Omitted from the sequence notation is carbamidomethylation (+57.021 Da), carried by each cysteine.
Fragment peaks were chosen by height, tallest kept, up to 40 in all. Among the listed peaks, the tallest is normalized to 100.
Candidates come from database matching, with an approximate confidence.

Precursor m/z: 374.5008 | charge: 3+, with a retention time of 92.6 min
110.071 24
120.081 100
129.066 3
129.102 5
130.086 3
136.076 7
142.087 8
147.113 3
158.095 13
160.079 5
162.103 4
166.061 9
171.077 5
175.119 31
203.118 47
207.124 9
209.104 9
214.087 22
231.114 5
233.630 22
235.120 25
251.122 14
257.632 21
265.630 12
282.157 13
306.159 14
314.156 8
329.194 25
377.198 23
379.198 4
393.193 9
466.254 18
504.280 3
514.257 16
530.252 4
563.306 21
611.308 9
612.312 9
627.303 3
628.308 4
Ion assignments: 110.07: imm(H), 120.08: imm(F), 158.10: y1-NH3, 175.12: y1, 233.63: y4-CH4SO²⁺, 251.12: a2, 265.63: y4²⁺, 282.16: y5-CH4SO²⁺, 306.16: internal-PHA, 314.16: y5²⁺, 329.19: y3-CH4SO, 393.19: y3, 466.25: y4-CH4SO, 530.25: y4, 563.31: y5-CH4SO, 627.30: y5
Shortlist:
1. FMTDPHAM[+15.9949]R	0.65
2. FM[+15.9949]TDPHAMR	0.35
The site of the modification is ambiguous.

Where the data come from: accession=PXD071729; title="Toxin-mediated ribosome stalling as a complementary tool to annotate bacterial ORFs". Sample: Mycobacterium tuberculosis H37Rv. Digested with trypsin. Run on Orbitrap Eclipse.